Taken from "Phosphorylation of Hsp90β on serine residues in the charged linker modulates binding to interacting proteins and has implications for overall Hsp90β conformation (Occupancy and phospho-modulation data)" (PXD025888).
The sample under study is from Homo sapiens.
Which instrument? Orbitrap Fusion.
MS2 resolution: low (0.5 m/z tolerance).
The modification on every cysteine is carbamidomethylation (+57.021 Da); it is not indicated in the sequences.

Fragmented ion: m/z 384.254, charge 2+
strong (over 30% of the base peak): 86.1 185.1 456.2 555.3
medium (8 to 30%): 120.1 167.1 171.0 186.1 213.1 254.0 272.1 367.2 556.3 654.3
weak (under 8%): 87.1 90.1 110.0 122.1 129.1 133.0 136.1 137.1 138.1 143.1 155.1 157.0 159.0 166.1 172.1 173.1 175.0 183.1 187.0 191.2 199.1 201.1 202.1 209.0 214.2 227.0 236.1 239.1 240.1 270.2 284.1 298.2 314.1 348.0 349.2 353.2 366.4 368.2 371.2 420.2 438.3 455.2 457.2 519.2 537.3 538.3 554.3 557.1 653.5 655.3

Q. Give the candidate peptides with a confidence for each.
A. {"LVVALSR(+10.01)": "very strong"}

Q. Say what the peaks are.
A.
- 272.1: y2 +SR(+10.01)
- 456.2: y4 +AL
- 555.3: y5 +V
- 654.3: y6 +V
- 213.1: b2 +LV
- 167.1: y1-H2O
- 254.0: y2-H2O
- 367.2: y3-H2O
- 438.3: y4-H2O
- 537.3: y5-H2O
- 185.1: y1 or a2
- 457.2: y4 isotope
- 556.3: y5 isotope
- 655.3: y6 isotope

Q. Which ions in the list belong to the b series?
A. b2.